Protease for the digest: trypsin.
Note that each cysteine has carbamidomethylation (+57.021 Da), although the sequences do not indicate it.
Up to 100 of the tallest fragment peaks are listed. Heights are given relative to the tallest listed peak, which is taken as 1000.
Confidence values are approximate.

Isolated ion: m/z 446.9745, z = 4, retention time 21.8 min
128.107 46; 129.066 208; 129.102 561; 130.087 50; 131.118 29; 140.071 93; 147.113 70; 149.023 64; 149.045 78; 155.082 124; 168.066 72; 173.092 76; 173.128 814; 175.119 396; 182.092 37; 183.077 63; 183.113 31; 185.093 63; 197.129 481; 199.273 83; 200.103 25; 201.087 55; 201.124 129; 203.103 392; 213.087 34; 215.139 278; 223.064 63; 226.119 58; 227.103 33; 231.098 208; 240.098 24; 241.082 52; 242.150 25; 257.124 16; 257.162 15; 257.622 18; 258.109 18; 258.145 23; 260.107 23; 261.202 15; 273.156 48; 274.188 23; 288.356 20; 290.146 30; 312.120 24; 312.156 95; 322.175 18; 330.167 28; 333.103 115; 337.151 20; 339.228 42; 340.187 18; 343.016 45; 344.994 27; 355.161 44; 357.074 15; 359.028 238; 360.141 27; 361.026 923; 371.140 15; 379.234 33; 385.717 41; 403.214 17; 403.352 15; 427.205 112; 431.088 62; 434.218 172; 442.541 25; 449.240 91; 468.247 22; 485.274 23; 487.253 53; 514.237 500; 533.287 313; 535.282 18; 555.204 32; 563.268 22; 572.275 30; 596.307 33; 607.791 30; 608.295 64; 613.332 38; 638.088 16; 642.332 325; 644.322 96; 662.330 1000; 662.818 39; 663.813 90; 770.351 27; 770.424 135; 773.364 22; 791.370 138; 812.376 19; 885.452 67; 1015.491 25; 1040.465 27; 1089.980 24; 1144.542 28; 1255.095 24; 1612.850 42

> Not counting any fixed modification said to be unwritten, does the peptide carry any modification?
The answer is no.

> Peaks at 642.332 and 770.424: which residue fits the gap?
Observed difference: 128.092. Matching residue: lysine (K). Residue mass: 128.095.

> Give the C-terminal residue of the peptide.
Arginine (R).

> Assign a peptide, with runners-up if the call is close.
EISLQAEEDKKSHDR
Conf.: near certain, 99%

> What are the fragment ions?
175.119 y1, 215.139 a2, 257.622 y4++, 290.146 y2, 312.156 b3-H2O, 330.167 b3, 385.717 y6++, 427.205 y3, 514.237 y4, 572.275 b10++, 607.791 y10++, 642.332 y5, 662.818 y11-H2O++, 770.424 y6, 885.452 y7

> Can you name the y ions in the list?
y1, y2, y3, y4, y5, y6, y7 and y10.